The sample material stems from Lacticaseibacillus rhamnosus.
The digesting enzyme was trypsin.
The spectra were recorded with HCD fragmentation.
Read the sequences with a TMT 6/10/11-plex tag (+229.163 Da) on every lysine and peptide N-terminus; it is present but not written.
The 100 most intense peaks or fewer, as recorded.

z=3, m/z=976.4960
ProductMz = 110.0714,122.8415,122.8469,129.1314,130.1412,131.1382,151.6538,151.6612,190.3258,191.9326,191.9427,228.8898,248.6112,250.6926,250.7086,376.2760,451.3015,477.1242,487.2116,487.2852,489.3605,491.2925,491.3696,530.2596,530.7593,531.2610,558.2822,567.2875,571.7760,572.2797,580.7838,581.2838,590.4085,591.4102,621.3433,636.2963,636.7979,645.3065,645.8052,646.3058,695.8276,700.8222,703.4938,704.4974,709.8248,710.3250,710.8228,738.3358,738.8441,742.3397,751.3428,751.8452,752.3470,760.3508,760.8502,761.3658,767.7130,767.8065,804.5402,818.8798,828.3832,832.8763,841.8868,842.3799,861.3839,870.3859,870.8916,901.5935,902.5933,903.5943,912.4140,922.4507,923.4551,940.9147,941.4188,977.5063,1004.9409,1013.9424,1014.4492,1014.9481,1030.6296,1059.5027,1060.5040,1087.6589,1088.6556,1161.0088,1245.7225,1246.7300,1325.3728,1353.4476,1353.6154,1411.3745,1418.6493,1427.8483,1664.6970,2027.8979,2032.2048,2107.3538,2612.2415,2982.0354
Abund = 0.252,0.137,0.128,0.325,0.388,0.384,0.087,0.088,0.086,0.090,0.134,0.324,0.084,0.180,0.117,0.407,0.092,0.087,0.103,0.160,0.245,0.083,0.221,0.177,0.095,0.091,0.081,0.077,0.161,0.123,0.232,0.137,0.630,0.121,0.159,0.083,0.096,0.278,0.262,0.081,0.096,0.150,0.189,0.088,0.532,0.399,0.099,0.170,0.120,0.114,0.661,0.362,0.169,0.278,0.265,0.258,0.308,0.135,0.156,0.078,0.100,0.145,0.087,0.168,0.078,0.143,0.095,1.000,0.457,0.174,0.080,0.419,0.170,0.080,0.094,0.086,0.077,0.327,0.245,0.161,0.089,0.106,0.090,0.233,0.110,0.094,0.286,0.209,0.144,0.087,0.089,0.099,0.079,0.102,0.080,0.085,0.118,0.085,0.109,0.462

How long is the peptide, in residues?
A total of 21 residues.

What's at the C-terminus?
Lysine [K].

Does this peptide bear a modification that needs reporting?
Modifications to report: none.

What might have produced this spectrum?
VEYWDHTEETYGTGEPTITIK (0.99)

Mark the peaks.
110.07 (immonium H), 129.13 (tag reporter), 130.14 (tag reporter), 131.14 (tag reporter), 376.28 (y1), 451.30 (y6^2), 489.36 (y2), 530.26 (b6^2), 530.76 (b6^2 isotope), 531.26 (b6^2 2nd isotope), 571.78 (b7-H2O^2), 572.28 (b7-H2O^2 isotope), 580.78 (b7^2), 581.28 (b7^2 isotope), 590.41 (y3), 591.41 (y3 isotope), 621.34 (b3), 636.30 (b8-H2O^2), 636.80 (b8-H2O^2 isotope), 645.31 (b8^2), 645.81 (b8^2 isotope), 646.31 (b8^2 2nd isotope), 700.82 (b9-H2O^2), 703.49 (y4), 704.50 (y4 isotope), 709.82 (b9^2), 710.33 (b9^2 isotope), 710.82 (b9^2 2nd isotope), 751.34 (b10-H2O^2), 751.85 (b10-H2O^2 isotope), 752.35 (b10-H2O^2 2nd isotope), 760.35 (b10^2), 760.85 (b10^2 isotope), 804.54 (y5), 832.88 (b11-H2O^2), 841.89 (b11^2), 861.38 (b12-H2O^2), 870.39 (b12^2), 870.89 (b12^2 isotope), 901.59 (y6), 902.59 (y6 isotope), 903.59 (y6 2nd isotope), 922.45 (b5), 923.46 (b5 isotope), 1004.94 (b15-H2O^2), 1013.94 (b15^2), 1014.45 (b15^2 isotope), 1014.95 (b15^2 2nd isotope), 1030.63 (y7), 1059.50 (b6), 1060.50 (b6 isotope), 1087.66 (y8), 1088.66 (y8 isotope), 1245.72 (y10), 1246.73 (y10 isotope), 1418.65 (b9)